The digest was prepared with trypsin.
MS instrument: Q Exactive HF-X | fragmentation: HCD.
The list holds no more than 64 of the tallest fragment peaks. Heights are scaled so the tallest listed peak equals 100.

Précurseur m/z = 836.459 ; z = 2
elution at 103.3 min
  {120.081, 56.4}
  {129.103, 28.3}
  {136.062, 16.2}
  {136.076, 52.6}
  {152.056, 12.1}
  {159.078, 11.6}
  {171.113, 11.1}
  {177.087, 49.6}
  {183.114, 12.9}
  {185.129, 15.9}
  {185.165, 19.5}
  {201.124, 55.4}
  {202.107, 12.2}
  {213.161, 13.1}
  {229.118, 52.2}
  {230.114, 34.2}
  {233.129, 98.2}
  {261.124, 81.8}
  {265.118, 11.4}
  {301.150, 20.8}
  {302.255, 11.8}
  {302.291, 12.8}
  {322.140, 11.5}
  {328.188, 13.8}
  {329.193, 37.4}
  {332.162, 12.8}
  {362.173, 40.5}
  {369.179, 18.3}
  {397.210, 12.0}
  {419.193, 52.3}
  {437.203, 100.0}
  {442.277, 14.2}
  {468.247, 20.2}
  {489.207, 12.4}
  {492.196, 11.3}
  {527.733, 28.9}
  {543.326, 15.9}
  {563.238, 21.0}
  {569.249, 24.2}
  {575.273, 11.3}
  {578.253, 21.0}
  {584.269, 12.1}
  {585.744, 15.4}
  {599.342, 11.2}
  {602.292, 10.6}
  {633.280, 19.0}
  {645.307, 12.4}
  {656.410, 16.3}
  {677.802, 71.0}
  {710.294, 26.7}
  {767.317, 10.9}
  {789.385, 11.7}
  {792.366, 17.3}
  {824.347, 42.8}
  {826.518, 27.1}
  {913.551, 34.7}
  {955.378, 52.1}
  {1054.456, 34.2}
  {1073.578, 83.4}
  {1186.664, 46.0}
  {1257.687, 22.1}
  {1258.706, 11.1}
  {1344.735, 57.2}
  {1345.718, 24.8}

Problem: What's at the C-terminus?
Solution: Arginine (R)

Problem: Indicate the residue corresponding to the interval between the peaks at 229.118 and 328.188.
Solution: The gap is 99.070, which matches valine (V), residue mass 99.068.

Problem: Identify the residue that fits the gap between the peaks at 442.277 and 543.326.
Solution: Gap: 101.049 | Match: threonine (T) | Residue mass: 101.048

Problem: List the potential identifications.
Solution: DLVSALC(cam)SGLLTIGPR (prob. 0.99)

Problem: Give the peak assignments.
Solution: 201.124 is a2; 229.118 is b2; 328.188 is b3; 329.193 is y3; 397.210 is b4-H2O; 442.277 is y4; 468.247 is b5-H2O; 543.326 is y5; 599.342 is b6; 656.410 is y6; 826.518 is y8; 913.551 is y9; 1073.578 is y10; 1186.664 is y11; 1344.735 is y13
Likely interfering peptide: LAM(ox)C(cam)AFGGMVTQAVLTNSGFPYTG (3+, m/z 837.06): 177.087 is y2; 185.129 is b2; 332.162 is b3; 437.203 is y4; 492.196 is b4; 584.269 is y5; 824.347 is b8; 1054.456 is b10